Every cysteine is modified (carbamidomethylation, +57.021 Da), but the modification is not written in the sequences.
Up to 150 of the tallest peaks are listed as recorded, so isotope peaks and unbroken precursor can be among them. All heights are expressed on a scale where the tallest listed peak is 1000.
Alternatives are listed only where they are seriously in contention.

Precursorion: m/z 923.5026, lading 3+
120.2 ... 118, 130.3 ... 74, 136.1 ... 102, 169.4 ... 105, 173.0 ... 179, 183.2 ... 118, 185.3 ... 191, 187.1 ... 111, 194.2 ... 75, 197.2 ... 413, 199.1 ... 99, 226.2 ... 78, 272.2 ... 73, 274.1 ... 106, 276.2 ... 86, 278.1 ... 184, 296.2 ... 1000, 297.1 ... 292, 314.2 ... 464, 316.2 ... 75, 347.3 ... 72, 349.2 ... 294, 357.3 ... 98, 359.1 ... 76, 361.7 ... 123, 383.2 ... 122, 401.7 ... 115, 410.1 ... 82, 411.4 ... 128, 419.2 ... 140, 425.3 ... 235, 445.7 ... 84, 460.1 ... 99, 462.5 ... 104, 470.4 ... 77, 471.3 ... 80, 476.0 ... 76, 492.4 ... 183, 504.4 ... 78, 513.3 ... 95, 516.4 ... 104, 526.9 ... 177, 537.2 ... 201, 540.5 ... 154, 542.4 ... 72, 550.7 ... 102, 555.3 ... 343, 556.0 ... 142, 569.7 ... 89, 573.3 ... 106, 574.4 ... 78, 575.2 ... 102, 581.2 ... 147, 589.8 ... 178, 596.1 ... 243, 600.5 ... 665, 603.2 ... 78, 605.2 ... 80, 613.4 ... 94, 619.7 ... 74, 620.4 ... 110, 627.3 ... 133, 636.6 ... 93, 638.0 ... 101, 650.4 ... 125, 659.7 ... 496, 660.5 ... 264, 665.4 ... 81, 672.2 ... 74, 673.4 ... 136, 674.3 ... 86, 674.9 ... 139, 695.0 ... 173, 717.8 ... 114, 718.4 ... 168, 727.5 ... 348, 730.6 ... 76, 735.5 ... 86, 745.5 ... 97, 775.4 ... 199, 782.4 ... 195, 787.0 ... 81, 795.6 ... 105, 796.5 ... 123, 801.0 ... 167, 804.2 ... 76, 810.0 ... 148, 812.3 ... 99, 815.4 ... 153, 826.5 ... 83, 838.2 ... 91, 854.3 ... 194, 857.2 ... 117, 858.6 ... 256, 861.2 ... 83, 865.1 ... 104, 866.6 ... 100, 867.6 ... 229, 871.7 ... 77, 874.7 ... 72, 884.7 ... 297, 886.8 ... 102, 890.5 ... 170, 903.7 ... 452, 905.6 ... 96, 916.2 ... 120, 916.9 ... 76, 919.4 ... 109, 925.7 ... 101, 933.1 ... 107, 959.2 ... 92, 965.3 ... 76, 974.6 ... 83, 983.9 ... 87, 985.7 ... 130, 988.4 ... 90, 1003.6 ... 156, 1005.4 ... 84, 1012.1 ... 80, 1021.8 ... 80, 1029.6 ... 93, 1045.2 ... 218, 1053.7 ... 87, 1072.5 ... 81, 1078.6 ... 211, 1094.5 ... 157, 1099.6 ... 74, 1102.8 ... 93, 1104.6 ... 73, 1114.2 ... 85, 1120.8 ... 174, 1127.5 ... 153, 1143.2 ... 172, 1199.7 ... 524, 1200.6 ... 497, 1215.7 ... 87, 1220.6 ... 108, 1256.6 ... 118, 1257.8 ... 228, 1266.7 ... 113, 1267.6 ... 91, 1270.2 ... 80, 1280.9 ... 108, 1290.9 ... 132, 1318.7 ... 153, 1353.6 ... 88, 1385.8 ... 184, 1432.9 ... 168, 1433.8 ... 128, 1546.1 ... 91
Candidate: VPISMVTAALSGEITVPVIDGSQTQVR
Confidence: 99%
Next best: none close
PTMs: none
Formula: C120H206N32O40S
Calculated mass: 2767.4790 Da
Explained intensity: 19%
Species: Methylorubrum extorquens
Measured neutral mass: 2767.486 Da
Fragment matches:
y2	274.1
y5 2+	316.2
y6	718.4
y7	775.4
y8	890.5
y9	1003.6
y10	1102.8
y11	1199.7
y11 2+	600.5
b2	197.2
b6	627.3
b6 2+	314.2
b12	1127.5
b13	1256.6
y5-H2O	613.4
b18-H2O 2+	874.7
a12	1099.6
y11 13C	1200.6

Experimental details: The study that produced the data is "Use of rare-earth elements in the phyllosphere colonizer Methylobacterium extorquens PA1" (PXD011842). The sample is from Methylorubrum extorquens PA1. Recorded for this sample: strain: PA1; material: bacterial cells. The peptides result from digestion with trypsin. Setup: Orbitrap Fusion, HCD. Fragments were measured at unit resolution, so match them within 0.5 m/z.